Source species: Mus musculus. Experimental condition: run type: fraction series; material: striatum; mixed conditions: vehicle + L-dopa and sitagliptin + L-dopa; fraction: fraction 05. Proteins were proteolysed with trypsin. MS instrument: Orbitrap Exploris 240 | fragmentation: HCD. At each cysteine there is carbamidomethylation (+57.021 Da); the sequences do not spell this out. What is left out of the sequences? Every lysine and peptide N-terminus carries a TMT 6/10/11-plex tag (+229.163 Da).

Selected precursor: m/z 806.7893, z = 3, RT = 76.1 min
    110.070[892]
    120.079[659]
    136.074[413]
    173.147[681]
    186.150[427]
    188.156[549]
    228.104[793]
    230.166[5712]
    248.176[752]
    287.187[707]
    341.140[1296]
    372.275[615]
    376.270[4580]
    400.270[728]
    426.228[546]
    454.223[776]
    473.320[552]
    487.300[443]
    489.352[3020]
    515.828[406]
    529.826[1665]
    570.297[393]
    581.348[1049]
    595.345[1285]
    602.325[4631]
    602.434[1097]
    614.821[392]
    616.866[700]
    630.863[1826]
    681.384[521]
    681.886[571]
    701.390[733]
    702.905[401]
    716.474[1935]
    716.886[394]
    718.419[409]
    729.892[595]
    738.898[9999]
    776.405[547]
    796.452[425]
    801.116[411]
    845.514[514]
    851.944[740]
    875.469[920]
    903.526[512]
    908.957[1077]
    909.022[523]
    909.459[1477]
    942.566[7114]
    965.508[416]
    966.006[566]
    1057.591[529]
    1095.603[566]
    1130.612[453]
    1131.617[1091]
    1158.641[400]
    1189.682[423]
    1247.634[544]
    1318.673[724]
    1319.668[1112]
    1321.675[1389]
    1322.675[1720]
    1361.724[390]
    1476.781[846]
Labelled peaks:
230.166  intact tag
287.187  b1
341.140  internal PEN
372.275  a2
376.270  y1
400.270  b2
454.223  internal PENI
487.300  b3
489.352  y2
529.826  b6^2+
595.345  b7^2+
602.325  b4
602.434  y3
630.863  b8^2+
681.384  b9^2+
681.886  b9^2+ isotope
701.390  b5
716.474  y4
729.892  b10-18^2+
738.898  b10^2+
801.116  prec-17^3+
845.514  y5
851.944  b12^2+
908.957  b13^2+
909.022  y12^2+
909.459  b13^2+ isotope
942.566  y6
965.508  b14^2+
966.006  b14^2+ isotope
1057.591  y7
1158.641  y8
1189.682  b7
1476.781  b10
Sequence: GLSDVKMATDPENIIK 0.99
Modifications: only the fixed ones
Error: -14.4 ppm
Residues whose order the peaks leave open: none